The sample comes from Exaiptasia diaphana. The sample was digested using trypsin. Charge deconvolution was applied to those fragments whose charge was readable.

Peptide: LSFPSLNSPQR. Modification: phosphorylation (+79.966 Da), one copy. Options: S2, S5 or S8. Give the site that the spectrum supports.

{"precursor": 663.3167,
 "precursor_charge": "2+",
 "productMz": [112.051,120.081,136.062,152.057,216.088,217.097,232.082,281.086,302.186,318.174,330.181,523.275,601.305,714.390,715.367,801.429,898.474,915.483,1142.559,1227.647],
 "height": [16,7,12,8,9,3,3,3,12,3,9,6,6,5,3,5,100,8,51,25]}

S2 bears the modification, and the peptide is LS[Phospho]FPSLNSPQR. Evidence: y9++ at 523.275, y7 at 801.429 and y8 at 898.474. Fits S2. Does not fit S5. The observation of y9++ at 523.275, y5 at 601.305 and y8 at 898.474 is consistent with S2 and inconsistent with S8.

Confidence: near certain
Assigned peaks: 601.305 y5, 714.390 y6, 801.429 y7, 898.474 y8, 523.275 y9++, 330.181 b3-H3PO4, 120.081 Imm-F